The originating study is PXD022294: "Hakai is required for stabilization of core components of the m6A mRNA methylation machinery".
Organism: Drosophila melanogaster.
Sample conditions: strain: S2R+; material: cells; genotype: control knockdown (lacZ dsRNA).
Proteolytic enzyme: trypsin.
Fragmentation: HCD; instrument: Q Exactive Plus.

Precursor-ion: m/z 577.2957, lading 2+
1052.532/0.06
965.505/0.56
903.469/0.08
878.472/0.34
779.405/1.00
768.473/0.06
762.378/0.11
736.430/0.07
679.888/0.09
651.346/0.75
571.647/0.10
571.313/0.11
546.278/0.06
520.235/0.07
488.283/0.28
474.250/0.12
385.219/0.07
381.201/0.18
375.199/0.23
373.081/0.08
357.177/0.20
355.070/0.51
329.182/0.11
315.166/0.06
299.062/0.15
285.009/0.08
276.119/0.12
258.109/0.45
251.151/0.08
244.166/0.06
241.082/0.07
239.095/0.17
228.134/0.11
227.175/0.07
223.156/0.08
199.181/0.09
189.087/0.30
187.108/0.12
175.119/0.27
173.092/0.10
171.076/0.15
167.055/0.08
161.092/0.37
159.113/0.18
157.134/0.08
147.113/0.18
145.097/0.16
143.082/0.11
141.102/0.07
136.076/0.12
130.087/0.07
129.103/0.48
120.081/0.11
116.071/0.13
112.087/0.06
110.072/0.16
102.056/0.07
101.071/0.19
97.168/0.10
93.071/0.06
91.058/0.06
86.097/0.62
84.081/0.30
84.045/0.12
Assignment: TSSVQYLAER, confident
Molecular formula: C49H80N14O18
Calculated monoisotopic mass: 1152.5775 Da
Bonds covered: 7 of 9
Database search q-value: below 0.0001
Source protein: Midasin (Dmel\CG13185, A8DYB0)
Protein's organism: Drosophila melanogaster
Observed mass: 1152.577 Da
Stretches of unproven order: V4-Q5, A8-E9
Identified fragments:
651.346	y5
86.097	L/I immonium
965.505	y8
258.109	b3-H2O
161.092	a2
878.472	y7
189.087	b2
488.283	y4
175.119	y1
375.199	y3
357.177	b4-H2O
101.071	Q immonium
381.201	y6-H2O²⁺
159.113	SV-CO internal
171.076	b2-H2O
136.076	Y immonium
187.108	SV internal
276.119	b3
474.250	y8-H2O²⁺
84.045	E-H2O immonium
228.134	VQ internal
102.056	E immonium
112.087	R-NH3 immonium
315.166	SVQ internal
1052.532	y9